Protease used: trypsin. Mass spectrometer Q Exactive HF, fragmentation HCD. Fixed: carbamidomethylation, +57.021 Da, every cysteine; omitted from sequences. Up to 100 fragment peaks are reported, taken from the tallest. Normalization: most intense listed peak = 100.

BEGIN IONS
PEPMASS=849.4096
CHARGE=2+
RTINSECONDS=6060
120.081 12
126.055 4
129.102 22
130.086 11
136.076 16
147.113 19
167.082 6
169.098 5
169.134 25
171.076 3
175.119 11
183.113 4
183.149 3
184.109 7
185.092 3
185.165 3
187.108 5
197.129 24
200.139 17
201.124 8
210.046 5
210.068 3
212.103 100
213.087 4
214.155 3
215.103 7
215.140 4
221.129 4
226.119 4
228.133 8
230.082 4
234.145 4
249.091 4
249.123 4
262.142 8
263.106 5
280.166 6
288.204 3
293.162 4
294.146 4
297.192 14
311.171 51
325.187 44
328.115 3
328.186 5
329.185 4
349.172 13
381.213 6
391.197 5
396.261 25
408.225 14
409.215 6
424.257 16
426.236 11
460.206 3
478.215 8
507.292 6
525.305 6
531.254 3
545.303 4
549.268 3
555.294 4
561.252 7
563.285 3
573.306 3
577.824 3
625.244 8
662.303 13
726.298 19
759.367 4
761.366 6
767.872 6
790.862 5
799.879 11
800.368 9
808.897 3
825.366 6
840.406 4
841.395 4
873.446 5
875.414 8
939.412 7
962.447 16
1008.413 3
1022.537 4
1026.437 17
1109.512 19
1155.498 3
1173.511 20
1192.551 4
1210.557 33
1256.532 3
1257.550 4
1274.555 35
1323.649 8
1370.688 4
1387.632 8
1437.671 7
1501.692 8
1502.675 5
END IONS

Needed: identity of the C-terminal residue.
Lysine, symbol K.

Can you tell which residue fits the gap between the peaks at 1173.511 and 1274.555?
Taking the difference yields 101.044, in agreement with threonine (T), residue mass 101.048.

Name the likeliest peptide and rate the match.
- VPNITFSNVTM(+15.99)ESDK, 99%

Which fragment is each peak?
147.113 is y1 +K; 262.142 is y2 +D; 349.172 is y3 +S; 478.215 is y4 +E; 625.244 is y5 +M(+15.99); 726.298 is y6 +T; 825.366 is y7 +V; 939.412 is y8 +N; 1026.437 is y9 +S; 1173.511 is y10 +F; 1274.555 is y11 +T; 1387.632 is y12 +I; 1501.692 is y13 +N; 799.879 is y14++ +P; 197.129 is b2 +VP; 311.171 is b3 +N; 424.257 is b4 +I; 525.305 is b5 +T; 873.446 is b8 +FSN; 129.102 is y1-H2O; 130.086 is y1-NH3; 460.206 is y4-H2O; 561.252 is y5-CH4SO; 662.303 is y6-CH4SO; 761.366 is y7-CH4SO; 875.414 is y8-CH4SO; 962.447 is y9-CH4SO; 1109.512 is y10-CH4SO; 1155.498 is y10-H2O; 1210.557 is y11-CH4SO; 1256.532 is y11-H2O; 1323.649 is y12-CH4SO; 767.872 is y14-CH4SO++; 790.862 is y14-H2O++; 293.162 is b3-H2O; 294.146 is b3-NH3; 507.292 is b5-H2O; 169.134 is a2; 396.261 is a4; 840.406 is prec-H2O++; 325.187 is int. PNI; 329.185 is int. NIT; 426.236 is int. PNIT; 573.306 is int. PNITF; 120.081 is Imm-F

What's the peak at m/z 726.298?
m/z 726.298 corresponds to y6, i.e. the last 6 residues (TMESDK), charge 1+.

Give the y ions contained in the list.
y1, y2, y3, y4, y5, y6, y7, y8, y9, y10, y11, y12, y13 and y14.

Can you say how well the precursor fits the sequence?
Against the calculated m/z of 849.4062, the error is +4.0 ppm.